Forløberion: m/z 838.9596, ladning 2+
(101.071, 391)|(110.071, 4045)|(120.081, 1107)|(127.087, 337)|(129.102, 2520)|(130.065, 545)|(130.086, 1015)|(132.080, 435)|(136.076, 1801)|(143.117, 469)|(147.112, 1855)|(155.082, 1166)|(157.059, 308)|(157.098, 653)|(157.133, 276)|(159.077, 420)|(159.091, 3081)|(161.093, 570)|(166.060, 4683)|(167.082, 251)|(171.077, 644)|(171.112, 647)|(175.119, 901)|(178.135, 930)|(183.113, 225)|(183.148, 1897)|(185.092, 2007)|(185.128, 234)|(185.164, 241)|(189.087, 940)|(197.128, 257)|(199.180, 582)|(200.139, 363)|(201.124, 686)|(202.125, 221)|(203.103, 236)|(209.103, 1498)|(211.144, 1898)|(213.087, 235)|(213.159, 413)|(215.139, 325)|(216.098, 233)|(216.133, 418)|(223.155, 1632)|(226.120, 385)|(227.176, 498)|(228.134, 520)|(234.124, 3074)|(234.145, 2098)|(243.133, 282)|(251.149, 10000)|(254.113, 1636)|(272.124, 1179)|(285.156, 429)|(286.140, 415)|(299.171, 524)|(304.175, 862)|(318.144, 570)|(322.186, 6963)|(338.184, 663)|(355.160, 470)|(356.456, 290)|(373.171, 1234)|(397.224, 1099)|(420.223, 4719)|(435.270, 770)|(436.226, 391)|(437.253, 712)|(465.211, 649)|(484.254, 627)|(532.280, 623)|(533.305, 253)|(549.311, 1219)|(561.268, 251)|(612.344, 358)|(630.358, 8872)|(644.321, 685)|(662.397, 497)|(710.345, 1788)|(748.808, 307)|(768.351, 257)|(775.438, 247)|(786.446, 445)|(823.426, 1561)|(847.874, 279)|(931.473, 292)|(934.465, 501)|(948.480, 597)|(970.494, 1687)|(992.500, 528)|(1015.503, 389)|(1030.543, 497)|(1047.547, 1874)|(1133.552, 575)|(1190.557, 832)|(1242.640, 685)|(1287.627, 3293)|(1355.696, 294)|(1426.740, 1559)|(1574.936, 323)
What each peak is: {"y1": 147.112, "y2": 234.145, "y3": 420.223, "y4": 533.305, "y5": 630.358, "y7": 786.446, "y9": 1015.503, "y11": 1242.640, "b2": 251.149, "b3": 322.186, "b4": 435.270, "b5": 549.311, "b6": 662.397, "b9": 948.480, "b10": 1047.547, "y1-H2O": 129.102, "y1-NH3": 130.086, "y2-H2O": 216.133, "y5-H2O": 612.344, "b3-H2O": 304.175, "b5-NH3": 532.280, "b13-NH3": 1426.740, "a2": 223.155, "internal GV": 157.098, "internal AL-CO": 157.133, "internal PI-CO": 183.148, "internal AL": 185.128, "internal VP": 197.128, "internal LN-CO": 200.139, "internal HA": 209.103, "internal PI": 211.144, "internal LN": 228.134, "internal ALN": 299.171, "internal PIW": 397.224, "internal HALN": 436.226, "internal PIWS": 484.254, "Imm-H": 110.071, "Imm-W": 159.091}
Match: IHALNIDNGVPIWSK [secure, 99%]
Modified residues: none | Calculated mass: 1675.9046 Da | Share of listed intensity explained: 58% | Bond coverage: 12 of 14 | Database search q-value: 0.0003

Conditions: Digestion of the proteins employed trypsin. MS/MS acquired on Q Exactive. The software merged each recognised isotope cluster into one peak at charge 1.